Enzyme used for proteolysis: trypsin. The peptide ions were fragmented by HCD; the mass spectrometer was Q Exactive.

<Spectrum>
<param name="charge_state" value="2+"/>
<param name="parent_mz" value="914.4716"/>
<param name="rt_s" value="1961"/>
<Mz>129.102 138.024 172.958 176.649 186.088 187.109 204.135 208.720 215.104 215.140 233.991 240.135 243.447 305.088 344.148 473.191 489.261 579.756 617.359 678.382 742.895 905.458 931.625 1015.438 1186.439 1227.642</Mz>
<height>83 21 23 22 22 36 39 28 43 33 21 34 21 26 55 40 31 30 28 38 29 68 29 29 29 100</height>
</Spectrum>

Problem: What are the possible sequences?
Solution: DVEEKPESTPVKVADGK
Probability correct: 99%

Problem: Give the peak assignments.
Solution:
* 1227.642 = y12+
* 129.102 = y1-H2O+
* 905.458 = precursor-H2O++
* 344.148 = b3+
* 215.104 = b2+
* 473.191 = b4+
* 204.135 = y2+
* 678.382 = y13++
* 187.109 = a2+
* 489.261 = y5+
* 742.895 = y14++
* 1015.438 = b9+
* 617.359 = y6+

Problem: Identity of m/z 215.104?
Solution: The ion b2+ accounts for m/z 215.104: the first 2 residues (DV), charge 1+.